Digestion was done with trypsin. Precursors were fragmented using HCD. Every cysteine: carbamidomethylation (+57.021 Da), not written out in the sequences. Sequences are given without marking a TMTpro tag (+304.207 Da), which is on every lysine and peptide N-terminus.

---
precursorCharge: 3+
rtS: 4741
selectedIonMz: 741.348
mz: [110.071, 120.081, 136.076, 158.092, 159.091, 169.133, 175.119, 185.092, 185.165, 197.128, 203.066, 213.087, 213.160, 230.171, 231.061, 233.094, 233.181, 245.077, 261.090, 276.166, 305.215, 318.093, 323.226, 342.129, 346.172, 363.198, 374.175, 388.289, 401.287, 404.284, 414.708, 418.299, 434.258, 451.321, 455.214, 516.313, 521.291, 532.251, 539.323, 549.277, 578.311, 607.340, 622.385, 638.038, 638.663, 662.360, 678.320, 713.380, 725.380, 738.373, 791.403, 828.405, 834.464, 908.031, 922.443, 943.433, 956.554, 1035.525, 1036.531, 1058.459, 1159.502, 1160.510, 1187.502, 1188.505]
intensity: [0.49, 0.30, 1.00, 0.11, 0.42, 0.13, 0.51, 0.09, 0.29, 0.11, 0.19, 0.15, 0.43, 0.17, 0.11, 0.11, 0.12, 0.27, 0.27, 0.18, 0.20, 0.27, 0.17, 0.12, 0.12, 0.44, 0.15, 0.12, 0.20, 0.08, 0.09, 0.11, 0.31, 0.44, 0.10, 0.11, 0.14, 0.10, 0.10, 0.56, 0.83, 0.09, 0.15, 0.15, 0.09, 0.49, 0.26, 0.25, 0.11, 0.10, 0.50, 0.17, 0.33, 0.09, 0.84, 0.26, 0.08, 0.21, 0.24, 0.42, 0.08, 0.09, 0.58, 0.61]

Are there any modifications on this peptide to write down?
Negative.

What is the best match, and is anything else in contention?
ESGYSDDEIMELWSTR (very strong)

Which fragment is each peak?
136.076 [imm Y] | 158.092 [y1-NH3] | 159.091 [imm W] | 175.119 [y1] | 203.066 [internal SD] | 231.061 [internal DD] | 233.094 [internal ME-CO] | 245.077 [internal DE] | 261.090 [internal ME] | 276.166 [y2] | 305.215 [tag ion] | 318.093 [internal SDD] | 346.172 [y3-NH3] | 363.198 [y3] | 374.175 [internal EIM] | 434.258 [b1] | 521.291 [b2] | 532.251 [y4-NH3] | 549.277 [y4] | 578.311 [b3] | 662.360 [y5] | 791.403 [y6] | 828.405 [b5] | 922.443 [y7] | 943.433 [b6] | 1035.525 [y8] | 1036.531 [y8 isotope] | 1058.459 [b7] | 1159.502 [a8] | 1160.510 [a8 isotope] | 1187.502 [b8] | 1188.505 [b8 isotope]

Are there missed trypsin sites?
None present.

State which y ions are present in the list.
y1, y2, y3, y4, y5, y6, y7 and y8.

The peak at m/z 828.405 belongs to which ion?
At m/z 828.405 the ion is b5, which denotes the first 5 residues (ESGYS), charge 1+.

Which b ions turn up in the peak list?
b1, b2, b3, b5, b6, b7 and b8.